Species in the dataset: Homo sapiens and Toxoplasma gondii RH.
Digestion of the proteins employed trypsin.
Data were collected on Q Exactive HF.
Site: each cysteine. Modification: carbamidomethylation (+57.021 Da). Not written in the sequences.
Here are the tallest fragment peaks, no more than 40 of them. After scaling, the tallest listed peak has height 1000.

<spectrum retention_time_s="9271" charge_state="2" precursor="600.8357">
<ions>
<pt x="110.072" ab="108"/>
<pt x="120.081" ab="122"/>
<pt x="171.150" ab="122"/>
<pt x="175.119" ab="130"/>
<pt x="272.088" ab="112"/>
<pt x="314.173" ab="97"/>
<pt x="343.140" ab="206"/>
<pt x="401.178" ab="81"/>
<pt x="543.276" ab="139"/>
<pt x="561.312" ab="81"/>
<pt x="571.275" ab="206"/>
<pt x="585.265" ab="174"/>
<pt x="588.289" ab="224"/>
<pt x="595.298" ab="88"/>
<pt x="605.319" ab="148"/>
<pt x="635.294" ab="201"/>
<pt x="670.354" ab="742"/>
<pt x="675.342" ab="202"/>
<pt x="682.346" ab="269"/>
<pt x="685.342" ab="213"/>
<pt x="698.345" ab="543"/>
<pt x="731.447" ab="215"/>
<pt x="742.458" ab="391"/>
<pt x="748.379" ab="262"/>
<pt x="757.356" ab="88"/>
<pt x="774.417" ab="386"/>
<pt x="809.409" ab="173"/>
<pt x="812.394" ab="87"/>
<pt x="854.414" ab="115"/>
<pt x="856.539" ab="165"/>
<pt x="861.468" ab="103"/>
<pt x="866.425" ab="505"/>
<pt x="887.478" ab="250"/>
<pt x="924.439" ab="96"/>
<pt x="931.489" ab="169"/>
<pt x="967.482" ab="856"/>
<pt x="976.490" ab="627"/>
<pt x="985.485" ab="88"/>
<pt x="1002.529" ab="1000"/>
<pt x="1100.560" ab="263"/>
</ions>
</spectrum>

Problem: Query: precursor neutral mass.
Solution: Take the m/z, subtract 1.00728, multiply what remains by 2, and you get 1199.657 Da.

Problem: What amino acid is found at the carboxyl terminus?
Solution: Lysine [K].

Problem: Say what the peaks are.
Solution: 1002.529 (y8) | 774.417 (y6) | 675.342 (y5) | 171.150 (a2) | 314.173 (b3) | 561.312 (y4)

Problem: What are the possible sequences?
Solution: VVDIVNEWVK
Chance of being right: 99%

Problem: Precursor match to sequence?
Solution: The m/z calculates to 600.8348, so the error is +1.5 ppm.